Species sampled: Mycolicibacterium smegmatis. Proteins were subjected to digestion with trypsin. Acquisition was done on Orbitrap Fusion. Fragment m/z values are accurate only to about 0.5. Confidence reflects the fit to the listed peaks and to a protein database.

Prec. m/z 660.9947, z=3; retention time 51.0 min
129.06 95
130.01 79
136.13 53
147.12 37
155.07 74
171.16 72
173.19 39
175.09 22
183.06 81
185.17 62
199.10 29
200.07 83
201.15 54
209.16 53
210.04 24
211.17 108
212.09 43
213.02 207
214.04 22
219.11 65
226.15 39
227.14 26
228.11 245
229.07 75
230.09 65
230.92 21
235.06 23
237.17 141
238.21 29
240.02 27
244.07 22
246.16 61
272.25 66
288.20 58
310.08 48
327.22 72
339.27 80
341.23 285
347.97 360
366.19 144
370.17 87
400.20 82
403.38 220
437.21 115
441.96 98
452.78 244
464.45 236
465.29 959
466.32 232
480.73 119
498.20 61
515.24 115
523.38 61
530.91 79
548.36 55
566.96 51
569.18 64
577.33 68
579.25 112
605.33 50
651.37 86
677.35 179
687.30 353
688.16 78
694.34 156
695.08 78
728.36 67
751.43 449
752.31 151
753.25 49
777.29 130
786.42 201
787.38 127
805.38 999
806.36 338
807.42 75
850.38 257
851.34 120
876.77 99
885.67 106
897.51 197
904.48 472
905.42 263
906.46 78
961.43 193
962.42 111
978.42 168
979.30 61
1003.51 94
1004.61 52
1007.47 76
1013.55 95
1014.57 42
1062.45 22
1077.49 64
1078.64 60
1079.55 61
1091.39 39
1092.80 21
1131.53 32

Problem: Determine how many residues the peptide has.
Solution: The peptide has 18 residues.

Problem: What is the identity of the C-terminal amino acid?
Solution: K (lysine).

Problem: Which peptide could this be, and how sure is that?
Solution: HVEVPDQVVQVGDDAM(+15.99)VK
P(correct): 0.99

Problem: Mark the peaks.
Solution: 129.06: y1-H2O, 147.12: y1, 209.16: a2, 219.11: b2-H2O, 228.11: y2-H2O, 237.17: b2, 246.16: y2, 347.97: y6^2, 366.19: b3, 403.38: b7^2, 452.78: b8^2, 465.29: b4, 466.32: b4 M+1, 480.73: y9-H2O^2, 579.25: y5, 677.35: b6, 694.34: y6, 751.43: y7, 752.31: y7 M+1, 805.38: b7, 806.36: b7 M+1, 850.38: y8, 851.34: y8 M+1, 904.48: b8, 905.42: b8 M+1, 961.43: y9-NH3, 962.42: y9-NH3 M+1, 978.42: y9, 979.30: y9 M+1, 1003.51: b9, 1004.61: b9 M+1, 1077.49: y10, 1131.53: b10